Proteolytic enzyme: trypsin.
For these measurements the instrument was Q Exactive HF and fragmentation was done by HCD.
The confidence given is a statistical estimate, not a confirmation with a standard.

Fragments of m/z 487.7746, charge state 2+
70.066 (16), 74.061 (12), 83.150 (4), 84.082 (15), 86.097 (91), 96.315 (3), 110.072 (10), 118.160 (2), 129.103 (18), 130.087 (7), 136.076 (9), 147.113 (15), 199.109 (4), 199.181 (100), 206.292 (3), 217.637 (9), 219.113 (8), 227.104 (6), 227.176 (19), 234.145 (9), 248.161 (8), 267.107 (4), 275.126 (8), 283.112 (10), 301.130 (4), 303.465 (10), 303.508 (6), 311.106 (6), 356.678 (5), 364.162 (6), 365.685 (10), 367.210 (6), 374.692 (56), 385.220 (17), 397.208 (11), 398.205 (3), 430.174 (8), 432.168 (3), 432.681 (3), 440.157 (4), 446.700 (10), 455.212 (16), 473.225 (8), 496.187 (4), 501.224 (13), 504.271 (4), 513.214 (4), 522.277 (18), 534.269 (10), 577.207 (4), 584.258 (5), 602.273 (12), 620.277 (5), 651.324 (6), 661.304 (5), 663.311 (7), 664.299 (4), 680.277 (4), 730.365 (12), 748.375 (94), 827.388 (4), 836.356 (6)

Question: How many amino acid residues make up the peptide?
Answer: 8 residues.

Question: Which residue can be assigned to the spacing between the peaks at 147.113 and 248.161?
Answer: The gap equals 101.048 and corresponds to threonine (T), which has a residue mass of 101.048.

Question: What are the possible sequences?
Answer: IIPEHHTK
Match probability: 99%

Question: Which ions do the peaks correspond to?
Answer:
| m/z | ion |
|---|---|
| 70.066 | immonium P |
| 74.061 | immonium T |
| 84.082 | immonium K-NH3 |
| 86.097 | immonium L/I |
| 110.072 | immonium H |
| 129.103 | y1-H2O |
| 130.087 | y1-NH3 |
| 147.113 | y1 |
| 199.109 | int PE-CO |
| 199.181 | a2 |
| 227.104 | int PE |
| 227.176 | b2 |
| 248.161 | y2 |
| 267.107 | int EH |
| 275.126 | int HH |
| 364.162 | int PEH |
| 365.685 | y6-H2O^2 |
| 367.210 | y3-H2O |
| 374.692 | y6^2 |
| 385.220 | y3 |
| 501.224 | int PEHH |
| 504.271 | y4-H2O |
| 522.277 | y4 |
| 602.273 | int PEHHT |
| 651.324 | y5 |
| 730.365 | y6-H2O |
| 748.375 | y6 |
Likely also present: M(+15.99)YEHYSK [z=2] - y2 234.145, b2 311.106, y3 397.208, y4 534.269, b4 577.207, y5 663.311